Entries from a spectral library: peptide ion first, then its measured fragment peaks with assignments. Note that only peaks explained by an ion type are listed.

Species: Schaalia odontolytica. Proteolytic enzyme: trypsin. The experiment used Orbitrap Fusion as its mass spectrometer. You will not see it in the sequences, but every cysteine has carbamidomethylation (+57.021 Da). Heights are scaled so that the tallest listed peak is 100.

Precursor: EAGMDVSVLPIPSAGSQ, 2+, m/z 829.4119
130.05	4	y(1)-17
147.08	10	y(1)
211.14	3	internal LP
216.10	2	y(2)-18
217.08	2	y(2)-17
234.11	6	y(2)
238.12	4	internal PSA-18
256.13	3	internal PSA
258.11	2	b(3)
273.12	2	y(3)-18
291.13	2	y(3)
304.10	3	internal GMD
313.15	5	internal PSAG
344.16	3	y(4)-18
362.17	4	y(4)
375.13	5	internal AGMD
400.18	7	internal PSAGS
449.20	3	y(5)
466.27	3	internal PIPSA
486.16	9	b(5)-18
504.18	5	b(5)
523.29	2	internal PIPSAG
528.24	14	y(6)-18
546.25	100	y(6)
585.23	3	b(6)-18
603.25	4	b(6)
659.33	2	y(7)
672.26	10	b(7)-18
690.28	2	b(7)
738.38	4	y(8)-18
756.39	26	y(8)
771.34	7	b(8)-18
789.34	4	b(8)
869.47	30	y(9)
884.42	6	b(9)-18
902.43	8	b(9)
981.46	3	b(10)-18
Certainty: 99%

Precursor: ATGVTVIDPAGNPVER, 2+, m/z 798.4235
173.13	3	internal VT-28
175.12	3	y(1)
201.12	4	internal VT
212.10	4	b(3)-18
240.13	2	internal TGV-18
258.14	3	internal TGV
301.19	7	a(4)
329.18	4	b(4)
412.22	7	b(5)-18
430.23	4	b(5)
500.28	3	y(4)
511.29	9	b(6)-18
529.30	4	b(6)
624.37	2	b(7)-18
671.35	2	y(6)
742.39	2	y(7)
839.44	100	y(8)
954.46	40	y(9)
1067.55	47	y(10)
1166.61	16	y(11)
1267.66	30	y(12)
Certainty: 99%

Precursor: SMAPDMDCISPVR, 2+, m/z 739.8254
175.12	2	y(1)
185.09	1	internal SP
191.08	8	a(2)
213.09	4	internal PD
219.08	13	b(2)
284.12	2	internal APD
290.12	3	b(3)
344.13	1	internal PDM
371.24	5	y(3)
458.27	11	y(4)
459.15	5	internal PDMD
571.36	5	y(5)
619.18	1	internal PDMDC
731.39	15	y(6)
846.41	17	y(7)
977.45	26	y(8)
1092.48	25	y(9)
1189.53	100	y(10)
1260.57	29	y(11)
Certainty: 99%

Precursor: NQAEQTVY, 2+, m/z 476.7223
136.08	49	imm Y
173.13	15	internal TV-28
182.08	99	y(1)
201.12	17	internal TV
212.10	15	internal QT-18
226.08	16	b(2)-17
230.11	5	internal QT
243.11	57	b(2)
281.15	10	y(2)
297.12	10	b(3)-17
314.15	44	b(3)
329.14	16	internal QAE
415.19	5	a(4)
426.16	11	b(4)-17
430.19	10	internal AEQT
443.19	62	b(4)
554.22	5	b(5)-17
571.25	37	b(5)
654.28	100	b(6)-18
672.29	59	b(6)
753.35	7	b(7)-18
Certainty: 99%